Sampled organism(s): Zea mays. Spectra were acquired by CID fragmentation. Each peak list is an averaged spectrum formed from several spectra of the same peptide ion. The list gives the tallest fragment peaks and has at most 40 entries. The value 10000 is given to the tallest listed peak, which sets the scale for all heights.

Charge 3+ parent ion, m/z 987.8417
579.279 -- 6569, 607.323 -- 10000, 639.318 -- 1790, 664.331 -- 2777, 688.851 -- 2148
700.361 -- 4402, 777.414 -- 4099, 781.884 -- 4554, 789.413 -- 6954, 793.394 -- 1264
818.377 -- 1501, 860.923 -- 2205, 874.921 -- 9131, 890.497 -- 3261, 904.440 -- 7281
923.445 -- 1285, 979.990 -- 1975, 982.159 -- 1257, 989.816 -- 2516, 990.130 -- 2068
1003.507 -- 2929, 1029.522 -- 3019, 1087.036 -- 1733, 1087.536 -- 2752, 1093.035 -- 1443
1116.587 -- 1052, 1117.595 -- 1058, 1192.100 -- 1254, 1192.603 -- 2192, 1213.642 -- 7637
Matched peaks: y5+ (579.279), y11++ (607.323), b12++ (639.318), b6+ (664.331), b13++ (688.851), y12++ (700.361), b7+ (777.414), b15++ (781.884), y7+ (789.413), y14++ (793.394), b16++ (874.921), b8+ (890.497), y8+ (904.440), b17++ (923.445), b18++ (979.990), parent-NH3+++ (982.159), y9+ (1003.507), b19++ (1029.522), b20++ (1087.036), b20++ iso1 (1087.536), y20++ (1093.035), y10+ (1116.587), y10+ iso1 (1117.595), b22++ (1192.100), b22++ iso1 (1192.603), y11+ (1213.642)
Leading candidate: LHQDAVILGSQDVGEWPIVDPLPSYGR (0.90)
PTMs: none; Calculated monoisotopic mass: 2960.5032 Da; Bonds covered: 12 of 26